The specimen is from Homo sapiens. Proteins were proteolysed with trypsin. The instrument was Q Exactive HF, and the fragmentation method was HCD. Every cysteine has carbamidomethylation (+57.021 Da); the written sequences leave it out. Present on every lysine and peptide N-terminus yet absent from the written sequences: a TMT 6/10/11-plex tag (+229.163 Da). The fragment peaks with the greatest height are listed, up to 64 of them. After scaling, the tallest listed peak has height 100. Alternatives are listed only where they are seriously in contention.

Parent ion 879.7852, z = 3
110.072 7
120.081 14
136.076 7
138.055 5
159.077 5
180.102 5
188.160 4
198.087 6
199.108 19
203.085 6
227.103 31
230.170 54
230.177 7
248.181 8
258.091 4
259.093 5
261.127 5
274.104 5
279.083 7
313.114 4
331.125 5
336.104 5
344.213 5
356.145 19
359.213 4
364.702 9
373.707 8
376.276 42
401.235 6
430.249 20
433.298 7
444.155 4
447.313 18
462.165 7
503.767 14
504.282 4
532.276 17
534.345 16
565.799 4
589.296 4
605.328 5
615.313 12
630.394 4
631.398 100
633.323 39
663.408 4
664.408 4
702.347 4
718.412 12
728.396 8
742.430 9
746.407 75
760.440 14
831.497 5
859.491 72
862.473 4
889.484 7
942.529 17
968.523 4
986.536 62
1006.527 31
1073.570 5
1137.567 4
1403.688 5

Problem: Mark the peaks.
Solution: 376.276 (y1), 447.313 (y2), 534.345 (y3), 631.398 (y4), 760.440 (y5), 889.484 (y6), 986.536 (y7), 344.213 (b1), 401.235 (b2), 532.276 (b3), 633.323 (b4), 746.407 (b5), 859.491 (b6), 1006.527 (b7), 1137.567 (b8), 742.430 (y5-H2O), 968.523 (y7-H2O), 615.313 (b4-H2O), 728.396 (b5-H2O), 942.529 (b7-CH4SO), 1073.570 (b8-CH4SO), 1403.688 (b12-CH4SO), 504.282 (a3), 605.328 (a4), 718.412 (a5), 831.497 (a6), 159.077 (int. SA), 199.108 (int. PE-CO), 227.103 (int. PE), 259.093 (int. EE), 261.127 (int. LM(ox)), 274.104 (int. SAD), 279.083 (int. M(ox)M), 331.125 (int. GSAD), 336.104 (int. M(ox)MG), 356.145 (int. PEE), 230.170 (intact tag)

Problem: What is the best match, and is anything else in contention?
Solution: NGMTLLM(ox)MGSADALPEEPSAK
Match probability: 99%

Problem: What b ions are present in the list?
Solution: b1, b2, b3, b4, b5, b6, b7 and b8.

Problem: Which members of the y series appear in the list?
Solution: y1, y2, y3, y4, y5, y6 and y7.

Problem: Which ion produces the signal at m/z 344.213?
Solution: That's b1 at m/z 344.213, in other words the first residue (N), charge 1+.

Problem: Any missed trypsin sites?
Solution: It has none.